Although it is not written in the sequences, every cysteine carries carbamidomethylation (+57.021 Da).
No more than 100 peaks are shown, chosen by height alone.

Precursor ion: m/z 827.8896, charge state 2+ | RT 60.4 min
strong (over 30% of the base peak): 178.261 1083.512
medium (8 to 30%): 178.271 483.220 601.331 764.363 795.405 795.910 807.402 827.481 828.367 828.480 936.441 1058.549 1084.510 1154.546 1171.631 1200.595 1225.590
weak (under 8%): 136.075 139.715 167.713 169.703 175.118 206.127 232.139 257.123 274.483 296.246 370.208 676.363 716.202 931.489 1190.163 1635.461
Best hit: ESVNAAFEMTLTEGR [0.99]
Modifications: none | Molecular formula: C69H111N19O26S | Monoisotopic mass: 1653.7668 Da | Mass error: -1.3 ppm | Explained intensity: 29% | Bonds covered: 8 of 14 | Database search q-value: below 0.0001 | Protein: Enoyl-CoA hydratase, mitochondrial (ECHS1, A0A096NSZ6) | Order not shown by the fragments: E1-N4, T10-E13
Ions assigned:
y1: 175.118
y2: 232.139
NAA internal: 257.123
b5-H2O: 483.220
y6: 676.363
y7: 807.402
y8: 936.441
y9: 1083.512
y9 isotope: 1084.510
y10: 1154.546
y11: 1225.590

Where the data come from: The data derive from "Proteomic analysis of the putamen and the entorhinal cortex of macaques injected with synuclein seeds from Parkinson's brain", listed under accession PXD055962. Baboons were injected in the striatum with small or large alpha-synuclein proteopathic seeds purified from Parkinson's disease brains to study prion-like spreading in primates. Proteomics of the putamen (local) and entorhinal cortex (distant) was performed to assess temporal and spatial responses to seed injection. Recorded for this sample: organism: Papio (baboon). enzyme=trypsin. Which instrument and fragmentation? Orbitrap Fusion Lumos and HCD.